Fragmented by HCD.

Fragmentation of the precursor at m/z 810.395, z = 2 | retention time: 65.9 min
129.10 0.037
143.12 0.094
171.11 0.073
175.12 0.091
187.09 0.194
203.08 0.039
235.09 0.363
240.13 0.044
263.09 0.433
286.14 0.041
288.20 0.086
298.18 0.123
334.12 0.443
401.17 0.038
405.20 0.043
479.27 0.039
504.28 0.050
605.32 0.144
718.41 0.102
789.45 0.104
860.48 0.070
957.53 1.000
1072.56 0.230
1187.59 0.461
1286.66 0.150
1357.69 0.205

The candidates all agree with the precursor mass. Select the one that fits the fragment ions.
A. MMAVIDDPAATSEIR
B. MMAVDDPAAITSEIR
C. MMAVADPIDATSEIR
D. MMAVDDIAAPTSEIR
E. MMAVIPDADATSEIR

Answer: B, MMAVDDPAAITSEIR. A count of matched b and y ions gives 9 for A, 15 for B, 9 for C, 12 for D and 9 for E.

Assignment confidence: 99%
Fragment matches: 175.12 -> y1, 288.20 -> y2, 504.28 -> y4, 605.32 -> y5, 718.41 -> y6, 789.45 -> y7, 860.48 -> y8, 957.53 -> y9, 479.27 -> y9^2, 1072.56 -> y10, 1187.59 -> y11, 1286.66 -> y12, 1357.69 -> y13, 263.09 -> b2, 334.12 -> b3, 235.09 -> a2, 143.12 -> int(AV-CO), 171.11 -> int(AV), 203.08 -> int(MA), 240.13 -> int(PAA), 286.14 -> int(AVD), 401.17 -> int(AVDD)